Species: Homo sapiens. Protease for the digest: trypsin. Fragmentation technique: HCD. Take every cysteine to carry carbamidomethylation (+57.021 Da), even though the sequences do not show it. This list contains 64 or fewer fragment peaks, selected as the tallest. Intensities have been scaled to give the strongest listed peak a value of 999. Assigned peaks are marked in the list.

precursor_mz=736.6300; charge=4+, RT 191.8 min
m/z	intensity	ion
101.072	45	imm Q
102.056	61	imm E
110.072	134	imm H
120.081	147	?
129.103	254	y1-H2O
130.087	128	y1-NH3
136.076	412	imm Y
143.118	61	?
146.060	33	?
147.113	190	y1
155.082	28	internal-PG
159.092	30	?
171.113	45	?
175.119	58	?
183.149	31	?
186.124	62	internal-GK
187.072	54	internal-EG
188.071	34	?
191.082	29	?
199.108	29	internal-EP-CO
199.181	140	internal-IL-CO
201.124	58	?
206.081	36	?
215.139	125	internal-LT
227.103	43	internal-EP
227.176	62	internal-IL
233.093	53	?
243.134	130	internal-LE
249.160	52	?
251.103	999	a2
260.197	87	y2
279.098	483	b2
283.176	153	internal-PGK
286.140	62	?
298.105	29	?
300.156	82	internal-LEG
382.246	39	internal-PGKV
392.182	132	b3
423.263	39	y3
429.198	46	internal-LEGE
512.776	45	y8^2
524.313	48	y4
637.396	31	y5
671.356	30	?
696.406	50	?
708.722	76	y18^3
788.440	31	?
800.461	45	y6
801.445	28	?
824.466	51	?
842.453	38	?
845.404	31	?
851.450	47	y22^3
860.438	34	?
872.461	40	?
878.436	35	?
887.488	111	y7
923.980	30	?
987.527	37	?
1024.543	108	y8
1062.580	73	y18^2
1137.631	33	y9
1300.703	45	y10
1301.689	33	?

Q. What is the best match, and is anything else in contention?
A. DYILEGEPGKVSNLQYLHSYLTYIK
Reliability: very likely

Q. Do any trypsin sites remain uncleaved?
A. 1 missed, following K10.

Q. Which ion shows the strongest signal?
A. The annotation at m/z 251.103 is a2, which stands for the first 2 residues (DY), charge 1+, minus CO.

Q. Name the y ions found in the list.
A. y1, y2, y3, y4, y5, y6, y7, y8, y9, y10, y18 and y22.